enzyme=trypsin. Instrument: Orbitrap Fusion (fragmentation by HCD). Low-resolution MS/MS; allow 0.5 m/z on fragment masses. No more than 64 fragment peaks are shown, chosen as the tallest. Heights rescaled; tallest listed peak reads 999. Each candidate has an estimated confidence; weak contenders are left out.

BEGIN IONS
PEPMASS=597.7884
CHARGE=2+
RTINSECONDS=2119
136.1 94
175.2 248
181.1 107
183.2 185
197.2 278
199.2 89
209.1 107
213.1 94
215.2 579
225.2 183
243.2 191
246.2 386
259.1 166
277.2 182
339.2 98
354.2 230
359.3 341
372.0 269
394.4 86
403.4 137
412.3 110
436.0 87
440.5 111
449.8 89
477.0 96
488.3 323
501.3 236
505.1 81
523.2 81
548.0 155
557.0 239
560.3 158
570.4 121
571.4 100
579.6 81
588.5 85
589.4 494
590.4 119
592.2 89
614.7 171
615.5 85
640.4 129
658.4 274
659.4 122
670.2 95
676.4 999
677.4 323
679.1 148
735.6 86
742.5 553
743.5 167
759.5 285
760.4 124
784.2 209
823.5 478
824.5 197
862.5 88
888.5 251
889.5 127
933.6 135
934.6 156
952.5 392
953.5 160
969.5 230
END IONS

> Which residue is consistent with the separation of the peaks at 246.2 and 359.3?
The distance between the peaks is 113.1, which fits the residue mass of leucine or isoleucine (L/I), 113.1.

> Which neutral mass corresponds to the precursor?
In daltons, 1193.562, from (m/z − 1.00728) × 2.

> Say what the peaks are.
y1 +R at 175.2; y2 +A at 246.2; y3 +I at 359.3; y4 +E at 488.3; y5 +T at 589.4; y6 +S at 676.4; y7 +M(ox) at 823.5; y7(2+) at 412.3; y8 +E at 952.5; y8(2+) at 477.0; b2 +EL at 243.2; y6-H2O at 658.4; b2-H2O at 225.2; b3-H2O at 354.2; b4-H2O at 501.3; a2 at 215.2; y5 M+1 at 590.4; y6 M+1 at 677.4; y7 M+1 at 824.5; y8 M+1 at 953.5

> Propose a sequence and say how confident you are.
1. ELEM(ox)STEIAR	very strong

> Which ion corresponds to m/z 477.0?
m/z 477.0 is y8(2+): the last 8 residues (EMSTEIAR), charge 2+.

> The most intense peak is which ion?
It is y6 at m/z 676.4: the last 6 residues (STEIAR), charge 1+.

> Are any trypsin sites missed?
None.

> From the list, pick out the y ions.
y1, y2, y3, y4, y5, y6, y7 and y8.